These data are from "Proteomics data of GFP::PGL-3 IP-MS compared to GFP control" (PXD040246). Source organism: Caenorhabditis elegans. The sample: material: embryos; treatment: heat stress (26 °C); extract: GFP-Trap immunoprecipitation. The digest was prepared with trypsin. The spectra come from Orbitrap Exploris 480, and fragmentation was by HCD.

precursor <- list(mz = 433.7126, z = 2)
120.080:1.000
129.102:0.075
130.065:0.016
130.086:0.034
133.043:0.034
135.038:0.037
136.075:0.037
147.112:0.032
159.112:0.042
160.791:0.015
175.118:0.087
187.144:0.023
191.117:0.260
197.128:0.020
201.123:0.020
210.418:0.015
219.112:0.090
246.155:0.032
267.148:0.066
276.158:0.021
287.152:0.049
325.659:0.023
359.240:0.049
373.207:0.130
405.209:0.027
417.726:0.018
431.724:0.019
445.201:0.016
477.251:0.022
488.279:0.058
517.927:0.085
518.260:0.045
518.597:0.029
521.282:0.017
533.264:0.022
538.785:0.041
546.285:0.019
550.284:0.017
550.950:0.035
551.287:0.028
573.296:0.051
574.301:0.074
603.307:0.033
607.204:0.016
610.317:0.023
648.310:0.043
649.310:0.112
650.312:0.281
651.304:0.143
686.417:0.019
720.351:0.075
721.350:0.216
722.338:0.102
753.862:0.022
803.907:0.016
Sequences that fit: {"FAC(cam)ELAR": "95%"}
Elemental formula: C37H59N11O11S
Precursor mass error: -1.1 ppm
Bonds covered: 5 of 6
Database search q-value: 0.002
Matched peaks:
F immonium: 120.080
a2: 191.117
b2: 219.112
y1: 175.118
y4: 488.279
y3: 359.240
y5: 648.310
C(cam) immonium: 133.043
y2: 246.155